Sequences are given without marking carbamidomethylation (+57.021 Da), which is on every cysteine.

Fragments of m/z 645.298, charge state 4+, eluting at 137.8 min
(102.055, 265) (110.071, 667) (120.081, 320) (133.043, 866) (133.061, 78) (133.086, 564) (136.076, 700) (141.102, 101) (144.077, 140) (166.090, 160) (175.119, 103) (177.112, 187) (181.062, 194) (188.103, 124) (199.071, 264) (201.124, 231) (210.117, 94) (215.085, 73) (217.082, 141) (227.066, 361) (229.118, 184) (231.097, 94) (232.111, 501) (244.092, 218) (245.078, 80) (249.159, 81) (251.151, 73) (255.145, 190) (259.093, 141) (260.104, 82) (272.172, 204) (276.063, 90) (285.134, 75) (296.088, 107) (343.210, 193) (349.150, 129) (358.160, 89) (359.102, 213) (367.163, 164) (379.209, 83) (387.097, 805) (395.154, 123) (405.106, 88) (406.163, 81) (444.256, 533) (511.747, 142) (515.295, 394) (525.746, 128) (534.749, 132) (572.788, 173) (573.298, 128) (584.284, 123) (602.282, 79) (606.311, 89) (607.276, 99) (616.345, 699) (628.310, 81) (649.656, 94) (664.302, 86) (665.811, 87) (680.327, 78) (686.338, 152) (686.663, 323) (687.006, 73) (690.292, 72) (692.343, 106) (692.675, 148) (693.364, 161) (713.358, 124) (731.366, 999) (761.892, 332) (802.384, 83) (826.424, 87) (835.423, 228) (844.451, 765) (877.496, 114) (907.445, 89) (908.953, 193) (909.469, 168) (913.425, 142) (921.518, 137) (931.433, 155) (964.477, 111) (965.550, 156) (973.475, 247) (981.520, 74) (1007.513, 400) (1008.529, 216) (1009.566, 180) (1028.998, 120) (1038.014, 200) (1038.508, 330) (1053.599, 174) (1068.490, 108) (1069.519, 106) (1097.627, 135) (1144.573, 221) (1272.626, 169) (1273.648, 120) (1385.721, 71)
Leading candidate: EDCVEEFFHLQHYLDTATAPR
P(correct): 99%
Alternative assignments: none
PTMs: only the fixed ones | Explained intensity: 67% | Stretches of unproven order: E1-D2
Peak labels: 175.12: y(1) | 272.17: y(2) | 343.21: y(3) | 444.26: y(4) | 515.30: y(5) | 616.35: y(6) | 731.37: y(7) | 844.45: y(8) | 1007.51: y(9) | 1144.57: y(10) | 572.79: y(10)^2 | 1272.63: y(11) | 1385.72: y(12) | 693.36: y(12)^2 | 761.89: y(13)^2 | 835.42: y(14)^2 | 908.95: y(15)^2 | 606.31: y(15)^3 | 973.48: y(16)^2 | 1038.01: y(17)^2 | 692.34: y(17)^3 | 584.28: y(19)^4 | 245.08: b(2) | 405.11: b(3) | 255.15: y(2)-17 | 713.36: y(7)-18 | 628.31: y(11)-17^2 | 826.42: y(14)-18^2 | 964.48: y(16)-18^2 | 1029.00: y(17)-18^2 | 227.07: b(2)-18 | 387.10: b(3)-18 | 102.06: a(1) | 217.08: a(2) | 201.12: VE-28 internal | 229.12: VE internal | 231.10: EE-28 internal | 232.11: CV-28 internal | 251.15: HL internal | 259.09: EE internal | 260.10: CV internal | 276.06: DC internal | 285.13: FH internal | 358.16: VEE internal | 379.21: HLQ internal | 406.16: EEF internal | 110.07: immonium H | 120.08: immonium F | 133.04: immonium C(cam) | 136.08: immonium Y | 692.68: y(17)^3 iso1 | 1038.51: y(17)^2 iso1

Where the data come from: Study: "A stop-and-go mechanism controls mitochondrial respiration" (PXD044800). Derived from Saccharomyces cerevisiae. Recorded for this sample: material: mitochondria. The proteins had been digested by trypsin. Data were collected on Orbitrap Exploris 480.